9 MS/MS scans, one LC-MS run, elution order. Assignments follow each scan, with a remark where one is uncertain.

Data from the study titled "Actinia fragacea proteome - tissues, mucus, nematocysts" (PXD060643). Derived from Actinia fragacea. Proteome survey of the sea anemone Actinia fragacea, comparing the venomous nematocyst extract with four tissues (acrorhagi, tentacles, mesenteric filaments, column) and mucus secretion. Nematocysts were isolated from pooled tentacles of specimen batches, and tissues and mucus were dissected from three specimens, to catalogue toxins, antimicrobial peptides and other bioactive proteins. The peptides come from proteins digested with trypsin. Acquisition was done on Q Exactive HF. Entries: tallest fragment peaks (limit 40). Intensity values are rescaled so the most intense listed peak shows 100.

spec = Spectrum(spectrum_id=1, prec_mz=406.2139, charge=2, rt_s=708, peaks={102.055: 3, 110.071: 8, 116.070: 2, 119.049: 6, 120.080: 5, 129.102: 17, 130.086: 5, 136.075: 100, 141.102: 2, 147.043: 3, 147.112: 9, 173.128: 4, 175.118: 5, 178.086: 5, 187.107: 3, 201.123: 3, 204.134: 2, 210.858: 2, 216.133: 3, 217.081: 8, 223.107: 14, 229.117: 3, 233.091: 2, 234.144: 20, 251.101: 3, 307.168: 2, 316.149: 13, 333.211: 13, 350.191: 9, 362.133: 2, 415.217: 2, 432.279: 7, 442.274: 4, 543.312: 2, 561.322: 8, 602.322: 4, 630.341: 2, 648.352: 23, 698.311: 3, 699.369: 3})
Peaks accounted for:
  147.11 y1
  234.14 y2
  333.21 y3
  432.28 y4
  561.32 y5
  648.35 y6
  251.10 b2
  129.10 y1-H2O
  130.09 y1-NH3
  216.13 y2-H2O
  543.31 y5-H2O
  630.34 y6-H2O
  233.09 b2-H2O
  362.13 b3-H2O
  223.11 a2
  187.11 internal-VS
  201.12 internal-EV-CO
  217.08 internal-SE
  229.12 internal-EV
  316.15 internal-SEV
  415.22 internal-SEVV
  102.06 imm E
  136.08 imm Y
Candidate sequences:
1. YSEVVSK (confident)
Peptide ends: one end was not made by the enzyme
Residues the ladder does not order: none

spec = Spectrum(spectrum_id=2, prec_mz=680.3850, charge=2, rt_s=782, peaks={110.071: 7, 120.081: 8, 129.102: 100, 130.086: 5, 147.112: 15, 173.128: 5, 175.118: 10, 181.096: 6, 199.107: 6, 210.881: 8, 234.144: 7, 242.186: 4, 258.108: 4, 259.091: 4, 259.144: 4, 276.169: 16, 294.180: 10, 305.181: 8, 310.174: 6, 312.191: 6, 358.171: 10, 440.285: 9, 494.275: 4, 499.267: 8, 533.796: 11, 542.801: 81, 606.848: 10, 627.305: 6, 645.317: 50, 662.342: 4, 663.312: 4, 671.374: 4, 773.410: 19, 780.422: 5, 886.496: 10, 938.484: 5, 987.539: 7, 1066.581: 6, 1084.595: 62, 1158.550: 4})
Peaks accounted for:
  147.11 y1
  234.14 y2
  305.18 y3
  645.32 y7
  773.41 y8
  886.50 y9
  987.54 y10
  494.28 y10++
  1084.60 y11
  542.80 y11++
  606.85 y12++
  276.17 b2
  129.10 y1-H2O
  130.09 y1-NH3
  627.31 y7-H2O
  1066.58 y11-H2O
  533.80 y11-H2O++
  259.14 b2-NH3
  671.37 precursor-H2O++
  181.10 internal-PT-H2O
  199.11 internal-PT
  242.19 internal-IK
  294.18 internal-PTI-H2O
  312.19 internal-PTI
  440.29 internal-KPTI
  120.08 imm F
Candidate sequences:
1. FKPTIKPAGDASK (confident)
Peptide ends: one end was not made by the enzyme
Residues the ladder does not order: P7-D10

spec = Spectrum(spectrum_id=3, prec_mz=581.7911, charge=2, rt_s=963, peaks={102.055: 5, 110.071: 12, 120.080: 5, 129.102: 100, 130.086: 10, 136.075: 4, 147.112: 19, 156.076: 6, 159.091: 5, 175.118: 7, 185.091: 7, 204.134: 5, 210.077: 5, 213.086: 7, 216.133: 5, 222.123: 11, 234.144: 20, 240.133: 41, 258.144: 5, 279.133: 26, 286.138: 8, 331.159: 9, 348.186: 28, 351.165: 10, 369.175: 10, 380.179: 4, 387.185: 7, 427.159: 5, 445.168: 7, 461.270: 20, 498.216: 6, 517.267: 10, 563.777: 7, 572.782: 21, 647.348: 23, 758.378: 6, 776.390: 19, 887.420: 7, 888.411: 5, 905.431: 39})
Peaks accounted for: no assignments
Candidate sequences: unknown

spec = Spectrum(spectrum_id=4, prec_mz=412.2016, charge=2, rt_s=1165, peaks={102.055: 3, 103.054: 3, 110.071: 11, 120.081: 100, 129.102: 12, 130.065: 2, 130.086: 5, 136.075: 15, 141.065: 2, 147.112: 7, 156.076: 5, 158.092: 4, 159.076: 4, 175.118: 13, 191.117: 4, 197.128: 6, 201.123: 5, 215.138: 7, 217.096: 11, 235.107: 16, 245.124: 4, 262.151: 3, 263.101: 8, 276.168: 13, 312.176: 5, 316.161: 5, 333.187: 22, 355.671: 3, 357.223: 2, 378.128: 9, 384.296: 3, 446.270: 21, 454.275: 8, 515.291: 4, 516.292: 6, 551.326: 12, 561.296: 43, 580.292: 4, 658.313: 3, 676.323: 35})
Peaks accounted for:
  175.12 y1
  262.15 y2
  333.19 y3
  446.27 y4
  561.30 y5
  676.32 y6
  263.10 b2
  378.13 b3
  158.09 y1-NH3
  245.12 y2-NH3
  316.16 y3-NH3
  658.31 y6-H2O
  235.11 a2
  141.07 internal-AS-H2O
  159.08 internal-AS
  120.08 imm F
Candidate sequences:
1. FDDIASR (confident)
Peptide ends: one end was not made by the enzyme
Residues the ladder does not order: none

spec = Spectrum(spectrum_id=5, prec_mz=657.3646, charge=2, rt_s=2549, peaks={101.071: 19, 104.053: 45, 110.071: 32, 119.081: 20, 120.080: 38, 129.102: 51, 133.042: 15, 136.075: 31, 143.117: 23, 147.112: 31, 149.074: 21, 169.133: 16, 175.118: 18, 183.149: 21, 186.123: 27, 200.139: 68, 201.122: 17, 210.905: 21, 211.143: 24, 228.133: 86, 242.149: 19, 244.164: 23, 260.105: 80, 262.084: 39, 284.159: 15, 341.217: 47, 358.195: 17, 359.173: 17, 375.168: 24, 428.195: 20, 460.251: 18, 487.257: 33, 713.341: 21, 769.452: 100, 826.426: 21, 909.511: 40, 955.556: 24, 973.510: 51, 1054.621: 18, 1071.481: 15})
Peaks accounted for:
  147.11 y1
  460.25 y4
  769.45 y7
  955.56 y9
  1054.62 y10
  260.11 b2
  359.17 b3
  129.10 y1-H2O
  200.14 y2-H2O
  201.12 y2-NH3
  428.20 b4-H2O
  284.16 internal-SVP
  101.07 imm Q
  104.05 imm M
Candidate sequences:
1. MQVSVPIVNQAK (probable)
Peptide ends: one end was not made by the enzyme
Residues the ladder does not order: M1-Q2, S4-V5, P6-V8, N9-A11

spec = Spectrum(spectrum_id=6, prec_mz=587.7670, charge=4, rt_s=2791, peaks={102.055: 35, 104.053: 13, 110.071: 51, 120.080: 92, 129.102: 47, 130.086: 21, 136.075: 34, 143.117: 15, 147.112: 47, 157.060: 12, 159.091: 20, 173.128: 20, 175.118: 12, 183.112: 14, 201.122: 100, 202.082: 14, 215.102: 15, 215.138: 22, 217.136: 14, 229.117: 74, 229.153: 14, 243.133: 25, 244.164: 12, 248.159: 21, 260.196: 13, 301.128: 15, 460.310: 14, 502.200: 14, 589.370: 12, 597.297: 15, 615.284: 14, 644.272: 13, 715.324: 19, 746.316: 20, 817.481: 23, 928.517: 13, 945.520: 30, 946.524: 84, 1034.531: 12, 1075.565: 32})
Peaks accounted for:
  147.11 y1
  248.16 y2
  644.27 y10++
  746.32 y12++
  202.08 b2
  502.20 b4
  615.28 b5
  129.10 y1-H2O
  130.09 y1-NH3
  102.06 imm E
  110.07 imm H
  120.08 imm F
  136.08 imm Y
Candidate sequences:
1. SNYHLIEGFFEHC[Carbamidomethyl]HDDVTK (probable)
Peptide ends: one end was not made by the enzyme
Residues the ladder does not order: S1-N2, Y3-H4, I6-E7, G8-F9, F10-V17

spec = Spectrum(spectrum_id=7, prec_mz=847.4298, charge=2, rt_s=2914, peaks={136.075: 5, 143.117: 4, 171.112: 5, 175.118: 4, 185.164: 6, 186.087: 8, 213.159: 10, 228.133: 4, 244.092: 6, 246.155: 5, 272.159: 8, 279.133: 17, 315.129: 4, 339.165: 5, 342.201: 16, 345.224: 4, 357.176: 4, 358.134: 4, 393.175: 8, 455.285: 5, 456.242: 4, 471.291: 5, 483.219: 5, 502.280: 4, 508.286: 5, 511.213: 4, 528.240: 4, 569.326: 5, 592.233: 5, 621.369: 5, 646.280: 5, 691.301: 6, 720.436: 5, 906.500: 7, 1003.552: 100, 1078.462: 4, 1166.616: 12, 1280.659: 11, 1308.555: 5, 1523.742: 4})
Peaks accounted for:
  175.12 y1
  246.16 y2
  345.22 y3
  508.29 y4
  621.37 y5
  720.44 y6
  906.50 y8
  1003.55 y9
  502.28 y9++
  1166.62 y10
  1280.66 y11
  1523.74 y14
  171.11 b2
  228.13 b3
  528.24 b6
  691.30 b7
  511.21 b6-NH3
  143.12 a2
  185.16 internal-VL-CO
  186.09 internal-AGG
  213.16 internal-VL
  244.09 internal-EN
  315.13 internal-AGGE
  342.20 internal-EVL
  358.13 internal-GGEN
  136.08 imm Y
Candidate sequences:
1. VAGGENYPGEVLYVAR (confident)
Peptide ends: one end was not made by the enzyme
Residues the ladder does not order: V1-A2, G4-E5, G9-E10

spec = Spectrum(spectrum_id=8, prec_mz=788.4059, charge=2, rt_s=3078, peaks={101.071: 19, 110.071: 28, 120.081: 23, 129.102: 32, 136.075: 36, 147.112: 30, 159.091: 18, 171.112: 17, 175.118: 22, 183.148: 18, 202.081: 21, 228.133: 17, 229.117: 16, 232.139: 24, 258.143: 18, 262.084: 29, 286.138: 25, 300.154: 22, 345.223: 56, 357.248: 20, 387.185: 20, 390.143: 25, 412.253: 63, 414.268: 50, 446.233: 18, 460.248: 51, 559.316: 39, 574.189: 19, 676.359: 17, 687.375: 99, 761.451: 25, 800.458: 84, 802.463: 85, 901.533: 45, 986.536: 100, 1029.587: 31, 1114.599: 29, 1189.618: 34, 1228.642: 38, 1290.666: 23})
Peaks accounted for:
  175.12 y1
  232.14 y2
  345.22 y3
  460.25 y4
  559.32 y5
  687.38 y6
  800.46 y7
  986.54 y8
  1114.60 y9
  286.14 internal-DIG
  101.07 imm Q
  159.09 imm W
Candidate sequences:
1. TNDAGQWIQVDIGR with an M+3 precursor (likely)
2. TN[Deamidated]DAGQWIQVDIGR with an M+2 precursor (unlikely)

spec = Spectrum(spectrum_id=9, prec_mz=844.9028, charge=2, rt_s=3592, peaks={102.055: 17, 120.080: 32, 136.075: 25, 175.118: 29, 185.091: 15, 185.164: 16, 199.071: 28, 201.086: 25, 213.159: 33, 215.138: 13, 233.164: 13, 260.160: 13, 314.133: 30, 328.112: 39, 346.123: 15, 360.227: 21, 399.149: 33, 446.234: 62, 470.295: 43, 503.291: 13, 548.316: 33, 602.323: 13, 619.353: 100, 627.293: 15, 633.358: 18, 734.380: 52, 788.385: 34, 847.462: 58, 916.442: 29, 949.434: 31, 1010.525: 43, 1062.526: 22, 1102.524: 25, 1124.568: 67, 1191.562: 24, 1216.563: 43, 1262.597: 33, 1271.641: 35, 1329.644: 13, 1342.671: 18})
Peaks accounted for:
  175.12 y1
  503.29 y4
  949.43 y8
  1062.53 y9
  1191.56 y10
  1262.60 y11
  185.09 b2
  314.13 b3
  627.29 b6
  102.06 imm E
Candidate sequences:
1. SPELAEIMEADQLSR (probable)
Peptide ends: one end was not made by the enzyme
Residues the ladder does not order: S1-P2, M8-D11, Q12-S14